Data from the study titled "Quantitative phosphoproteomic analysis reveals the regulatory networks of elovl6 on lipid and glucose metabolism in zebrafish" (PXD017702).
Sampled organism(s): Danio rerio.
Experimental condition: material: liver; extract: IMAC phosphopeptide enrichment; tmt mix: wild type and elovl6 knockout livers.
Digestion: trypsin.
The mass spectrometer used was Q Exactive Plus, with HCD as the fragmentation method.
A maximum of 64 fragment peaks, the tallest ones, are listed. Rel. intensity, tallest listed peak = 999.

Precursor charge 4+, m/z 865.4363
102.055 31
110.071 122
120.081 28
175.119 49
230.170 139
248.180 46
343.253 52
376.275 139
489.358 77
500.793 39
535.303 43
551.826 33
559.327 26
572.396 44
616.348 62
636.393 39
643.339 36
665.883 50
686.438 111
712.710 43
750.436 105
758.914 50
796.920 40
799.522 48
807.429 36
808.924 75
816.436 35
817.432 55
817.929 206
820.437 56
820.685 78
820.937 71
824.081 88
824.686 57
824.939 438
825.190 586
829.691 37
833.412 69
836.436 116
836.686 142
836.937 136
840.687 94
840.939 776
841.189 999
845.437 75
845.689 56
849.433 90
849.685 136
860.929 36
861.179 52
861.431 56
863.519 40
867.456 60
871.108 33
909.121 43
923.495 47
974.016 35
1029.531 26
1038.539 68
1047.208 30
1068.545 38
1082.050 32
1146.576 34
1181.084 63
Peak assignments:
102.055 → E immonium
110.071 → H immonium
230.170 → tag ion
343.253 → b1
376.275 → y1
489.358 → y2
500.793 → y6 2+
535.303 → y7-H3PO4 2+
551.826 → b6 2+
559.327 → b3
572.396 → y3-CH4SO
616.348 → b4
636.393 → y3
643.339 → y9-H3PO4 2+
665.883 → b8 2+
686.438 → y4-CH4SO
750.436 → y4
758.914 → b10 2+
799.522 → y5-CH4SO
840.939 → precursor-H3PO4 4+
841.189 → precursor-H3PO4 4+ 13C
849.433 → precursor-CH4SO 4+
849.685 → precursor-CH4SO 4+ 13C
860.929 → precursor-H2O 4+
861.179 → precursor-NH3 4+
861.431 → precursor-NH3 4+ 13C
863.519 → y5
923.495 → b13 2+
974.016 → b14 2+
1029.531 → b15-H2O 2+
1038.539 → b15 2+
1082.050 → b16 2+
1146.576 → b17 2+
1181.084 → b18-H3PO4 2+
Suggested sequence: (+229.16)-ISEGK(+229.16)EEVGESELTESES(+79.97)HLNM(+15.99)LK(+229.16), probability 95%
Chemical formula: C135[13C]12H244N32[15N]3O55PS
Calculated mass: 3457.7144 Da
Precursor error: +0.5 ppm
Backbone bonds with an ion: 17 of 23
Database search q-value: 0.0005
Observed mass: 3457.716 Da
Residues whose order the peaks leave open: S2-E3, K5-E6, E7-V8, G9-E10, S11-L13